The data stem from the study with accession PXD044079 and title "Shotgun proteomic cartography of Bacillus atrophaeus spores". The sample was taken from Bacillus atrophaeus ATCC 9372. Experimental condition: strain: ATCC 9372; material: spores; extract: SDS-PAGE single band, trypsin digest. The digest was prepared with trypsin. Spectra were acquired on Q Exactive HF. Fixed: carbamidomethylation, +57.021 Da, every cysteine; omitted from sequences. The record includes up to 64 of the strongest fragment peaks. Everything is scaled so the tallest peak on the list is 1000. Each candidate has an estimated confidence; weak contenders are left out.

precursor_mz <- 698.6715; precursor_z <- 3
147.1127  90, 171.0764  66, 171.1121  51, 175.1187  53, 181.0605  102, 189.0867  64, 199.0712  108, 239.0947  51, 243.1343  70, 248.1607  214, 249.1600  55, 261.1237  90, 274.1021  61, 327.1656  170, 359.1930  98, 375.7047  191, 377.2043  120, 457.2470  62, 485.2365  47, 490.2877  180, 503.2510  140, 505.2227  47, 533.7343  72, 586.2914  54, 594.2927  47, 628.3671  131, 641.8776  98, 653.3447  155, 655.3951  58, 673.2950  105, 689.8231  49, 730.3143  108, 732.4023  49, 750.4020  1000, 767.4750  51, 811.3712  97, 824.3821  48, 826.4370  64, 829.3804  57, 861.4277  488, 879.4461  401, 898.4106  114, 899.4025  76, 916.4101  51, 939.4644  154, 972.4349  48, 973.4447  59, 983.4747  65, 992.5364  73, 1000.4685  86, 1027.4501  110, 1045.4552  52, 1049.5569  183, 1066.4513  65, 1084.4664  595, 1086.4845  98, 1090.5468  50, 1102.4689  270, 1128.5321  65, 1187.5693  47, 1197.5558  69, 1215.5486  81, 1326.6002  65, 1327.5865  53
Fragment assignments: 147.1127 = y1 +K | 248.1607 = y2 +T | 377.2043 = y3 +E | 490.2877 = y4 +L | 653.3447 = y5 +Y | 750.4020 = y6 +P | 375.7047 = y6(2+) | 879.4461 = y7 +E | 992.5364 = y8 +I | 1049.5569 = y9 +G | 861.4277 = y16(2+) | 939.4644 = y18(2+) +GV | 274.1021 = b3 +ESG | 586.2914 = b6 +VGR | 829.3804 = b9 +EGG | 916.4101 = b10 +S | 1045.4552 = b11 +E | 1102.4689 = b12 +G | 1215.5486 = b13 +I | 359.1930 = y3-H2O | 732.4023 = y6-H2O | 199.0712 = b2-H2O | 811.3712 = b9-H2O | 898.4106 = b10-H2O | 1027.4501 = b11-H2O | 1084.4664 = b12-H2O | 1197.5558 = b13-H2O | 1326.6002 = b14-H2O | 1327.5865 = b14-NH3 | 189.0867 = a2 | 1187.5693 = a13 | 171.1121 = internal GI | 243.1343 = internal IE | 261.1237 = internal PY | 503.2510 = internal IEPY
Potential peptides:
1) ESGVGREGGSEGIEPYLETK	almost certain
Modifications: none
Molecular formula: C88H140N24O35
Calculated mass: 2092.9913 Da
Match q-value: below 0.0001
Protein: Aldehyde dehydrogenase (BATR1942_20665, A0ABN3ZJD4)
Position in protein: 437-456